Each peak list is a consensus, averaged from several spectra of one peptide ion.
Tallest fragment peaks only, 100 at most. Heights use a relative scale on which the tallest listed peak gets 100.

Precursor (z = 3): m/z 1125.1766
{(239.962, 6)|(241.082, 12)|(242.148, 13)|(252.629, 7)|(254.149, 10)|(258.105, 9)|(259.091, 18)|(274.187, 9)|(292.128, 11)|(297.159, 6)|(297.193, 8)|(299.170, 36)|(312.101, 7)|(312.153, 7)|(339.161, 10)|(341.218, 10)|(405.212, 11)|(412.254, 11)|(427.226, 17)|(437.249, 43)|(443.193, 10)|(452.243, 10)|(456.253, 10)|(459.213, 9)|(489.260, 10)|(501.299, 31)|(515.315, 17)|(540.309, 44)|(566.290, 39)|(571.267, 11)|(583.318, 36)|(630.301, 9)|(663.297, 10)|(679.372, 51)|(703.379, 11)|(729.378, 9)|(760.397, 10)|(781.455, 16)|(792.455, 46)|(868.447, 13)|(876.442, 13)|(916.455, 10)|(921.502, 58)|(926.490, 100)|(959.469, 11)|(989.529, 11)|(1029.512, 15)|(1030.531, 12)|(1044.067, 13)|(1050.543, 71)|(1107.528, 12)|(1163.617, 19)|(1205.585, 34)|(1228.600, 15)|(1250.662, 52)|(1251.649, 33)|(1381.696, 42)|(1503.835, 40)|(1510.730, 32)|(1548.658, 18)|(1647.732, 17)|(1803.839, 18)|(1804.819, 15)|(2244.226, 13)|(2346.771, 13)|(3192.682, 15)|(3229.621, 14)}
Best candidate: NIAQLGYDEDEDQ[+0.9840]EELEMSLEEIIEYVR, 95%; or N[+0.9840]IAQLGYDEDEDQEELEMSLEEIIEYVR, 5%
The doubt is over which residue is modified.
Formula: C144H221N33O58S
Calculated monoisotopic mass: 3372.5079 Da
Share of listed intensity explained: 48%
Backbone bonds with an ion: 15 of 27
Protein: UPF0149 protein YgfB (ygfB, P0A8C4)
Species: Escherichia coli
Order not shown by the fragments: N1-A3, G6-Y7, D8-L16, V27-R28
Peak identities for the first candidate:
1050.543 → y(8)
921.502 → y(7)
1250.662 → y(10)
679.372 → y(5)
792.455 → y(6)
540.309 → b(5)
437.249 → y(3)
1381.696 → y(11)
566.290 → y(4)
299.170 → b(3)
1251.649 → y(10) iso1
1510.730 → y(12)
1163.617 → y(9)
259.091 → internal Q[+0.9840]E
427.226 → b(4)
242.148 → internal QL
241.082 → internal Q[+0.9840]E-H2O
760.397 → b(7)
452.243 → y(7)-H2O++
459.213 → internal SLEE
274.187 → y(2)

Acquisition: Source species: Escherichia coli. Spectra were acquired by HCD fragmentation.